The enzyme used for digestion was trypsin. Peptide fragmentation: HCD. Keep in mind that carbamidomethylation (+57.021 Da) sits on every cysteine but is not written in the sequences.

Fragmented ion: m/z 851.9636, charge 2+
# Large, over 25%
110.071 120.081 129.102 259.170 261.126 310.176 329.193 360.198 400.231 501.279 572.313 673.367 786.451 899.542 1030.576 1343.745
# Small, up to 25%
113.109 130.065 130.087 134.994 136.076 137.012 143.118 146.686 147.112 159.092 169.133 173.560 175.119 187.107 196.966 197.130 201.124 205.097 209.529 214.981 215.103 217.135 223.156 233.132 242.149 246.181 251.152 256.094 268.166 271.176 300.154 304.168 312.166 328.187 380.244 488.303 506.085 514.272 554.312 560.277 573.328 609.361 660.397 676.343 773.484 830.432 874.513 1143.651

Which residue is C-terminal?
Arginine [R].

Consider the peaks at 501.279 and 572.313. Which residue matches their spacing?
Delta = 71.034; match: alanine (A) (residue mass 71.037).

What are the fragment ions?
| m/z | ion |
|---|---|
| 329.193 | y3 |
| 673.367 | b6 |
| 1030.576 | b9 |
| 786.451 | y8 |
| 400.231 | y4 |
| 501.279 | y5 |
| 572.313 | y6 |
| 261.126 | b2 |
| 360.198 | b3 |
| 1343.745 | y13 |
| 899.542 | y9 |
| 175.119 | y1 |
| 1143.651 | y11 |
| 609.361 | b6-CH4SO |
| 312.166 | y3-NH3 |
| 197.130 | b2-CH4SO |
| 300.154 | internal VEA |
| 554.312 | y6-H2O |
| 233.132 | a2 |
| 560.277 | b5 |

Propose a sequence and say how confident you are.
  M(ox)LVEAIMLLTATAPGR (prob. 0.99)

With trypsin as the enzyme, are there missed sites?
Missed sites: 0.

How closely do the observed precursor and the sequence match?
Calculated m/z 851.9652 implies an error of -1.8 ppm.

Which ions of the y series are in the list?
y1, y3, y4, y5, y6, y8, y9, y11 and y13.